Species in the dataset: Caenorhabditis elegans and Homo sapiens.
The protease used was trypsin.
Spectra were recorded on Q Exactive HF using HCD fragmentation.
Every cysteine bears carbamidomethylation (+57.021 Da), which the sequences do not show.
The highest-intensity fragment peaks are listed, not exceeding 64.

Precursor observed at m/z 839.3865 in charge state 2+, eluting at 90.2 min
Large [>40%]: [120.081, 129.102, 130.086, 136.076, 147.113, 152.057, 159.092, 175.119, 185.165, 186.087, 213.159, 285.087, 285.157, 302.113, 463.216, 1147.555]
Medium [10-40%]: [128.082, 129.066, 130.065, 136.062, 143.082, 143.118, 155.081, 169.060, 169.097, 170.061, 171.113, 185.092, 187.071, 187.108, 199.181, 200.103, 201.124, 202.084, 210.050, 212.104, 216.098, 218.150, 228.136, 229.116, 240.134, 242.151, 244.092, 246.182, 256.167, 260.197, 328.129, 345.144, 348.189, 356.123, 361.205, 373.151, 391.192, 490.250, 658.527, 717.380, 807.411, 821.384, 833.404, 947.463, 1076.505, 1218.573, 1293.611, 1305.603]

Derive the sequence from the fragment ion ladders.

Precursor at m/z 839.3865 and 2+, hence neutral mass 1676.758 Da.

In the y series, reading runs from the C-terminus and begins at water plus a proton (19.018):
y1 147.113: +128.095 = K
y2 246.182: +99.069 = V
y3 361.205: +115.023 = D
y4 490.250: +129.045 = E
y6 717.380: +227.130 = a mass that would fit A + R, or L/I + N, or Q + V
y8 947.463: +230.083 = a mass that would fit E + T
y9 1076.505: +129.042 = E
y10 1147.555: +71.050 = A
y11 1218.573: +71.018 = A
y12 1305.603: +87.030 = S
What remains between the final y ion and the whole peptide (MH+)? 372.16 = perhaps W + W

b series, read from the N-terminus, starting from a proton (1.007):
b2 302.113: +301.106 = a mass that would fit D + W
b3 373.151: +71.038 = A

These singly charged ions give only part of the sequence: <gap 301.106>ASAAE<gap 230.083><gap 227.130>EDVK.

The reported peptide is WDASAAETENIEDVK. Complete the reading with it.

WD accounts for the 301.106 gap (calc. 301.106).
TE accounts for the 230.083 gap (calc. 230.090).
NI accounts for the 227.130 gap (calc. 227.127).
Calculated mass 1676.753 Da; observed 1676.758 Da.

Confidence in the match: 0.99
Labelled peaks: 147.11: y1; 302.11: b2; 159.09: imm W; 129.10: y1-H2O; 130.09: y1-NH3; 1147.56: y10; 373.15: b3; 1076.51: y9; 246.18: y2; 490.25: y4; 717.38: y6; 1218.57: y11; 1305.60: y12; 947.46: y8; 361.21: y3